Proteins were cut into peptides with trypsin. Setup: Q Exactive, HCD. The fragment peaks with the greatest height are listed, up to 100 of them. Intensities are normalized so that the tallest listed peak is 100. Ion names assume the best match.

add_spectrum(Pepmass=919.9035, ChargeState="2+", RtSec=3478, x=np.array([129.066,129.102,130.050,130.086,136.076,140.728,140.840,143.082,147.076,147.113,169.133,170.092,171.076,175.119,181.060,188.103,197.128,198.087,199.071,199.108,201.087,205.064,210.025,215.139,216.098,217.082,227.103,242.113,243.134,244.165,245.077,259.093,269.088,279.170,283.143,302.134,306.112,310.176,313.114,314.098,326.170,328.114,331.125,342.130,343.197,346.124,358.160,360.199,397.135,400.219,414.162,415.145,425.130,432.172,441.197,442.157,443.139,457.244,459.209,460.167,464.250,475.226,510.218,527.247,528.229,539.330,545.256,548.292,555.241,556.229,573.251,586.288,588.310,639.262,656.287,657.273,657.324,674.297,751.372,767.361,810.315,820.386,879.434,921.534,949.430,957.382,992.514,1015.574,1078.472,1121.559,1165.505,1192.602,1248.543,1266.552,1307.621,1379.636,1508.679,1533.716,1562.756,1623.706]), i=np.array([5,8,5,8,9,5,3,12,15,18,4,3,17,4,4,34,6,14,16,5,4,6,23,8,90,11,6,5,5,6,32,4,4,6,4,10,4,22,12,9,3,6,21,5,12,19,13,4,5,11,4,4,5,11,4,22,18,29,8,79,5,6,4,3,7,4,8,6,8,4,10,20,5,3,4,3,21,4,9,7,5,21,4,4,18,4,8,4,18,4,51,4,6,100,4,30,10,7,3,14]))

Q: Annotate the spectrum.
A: 129.102 y1-H2O; 130.086 y1-NH3; 136.076 imm(Y); 147.113 y1; 188.103 a2; 197.128 int(IT-H2O); 198.087 b2-H2O; 199.071 b2-NH3; 201.087 int(AE); 215.139 int(IT); 216.098 b2; 217.082 int(TD); 243.134 int(EI); 245.077 int(DE); 259.093 int(EE); 310.176 y2; 313.114 b3-H2O; 314.098 b3-NH3; 328.114 int(TDE-H2O); 331.125 b3; 346.124 int(TDE); 358.160 int(DEI); 432.172 a4; 442.157 b4-H2O; 443.139 b4-NH3; 457.244 y3; 459.209 int(TDEI); 460.167 b4; 545.256 a5; 555.241 b5-H2O; 556.229 b5-NH3; 573.251 b5; 586.288 y4; 656.287 b6-H2O; 657.273 b6-NH3; 657.324 y5; 674.297 b6; 820.386 y6; 949.430 y7; 1078.472 y8; 1165.505 y9; 1248.543 y10-H2O; 1266.552 y10; 1379.636 y11; 1508.679 y12; 1623.706 y13

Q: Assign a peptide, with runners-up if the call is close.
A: NTDEITSEEYAEFYK
Estimated confidence: very strong, 99%

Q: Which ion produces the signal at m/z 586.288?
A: The peak at m/z 586.288 is assigned to y4, which represents the last 4 residues (EFYK), charge 1+.

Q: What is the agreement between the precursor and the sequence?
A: The calculated m/z comes out at 919.9020, for an error of +1.7 ppm.

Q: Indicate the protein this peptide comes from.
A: Histidine kinase/HSP90-like ATPase domain-containing protein (PLOB_00038999, A0ABN8P878), residues 293 to 307.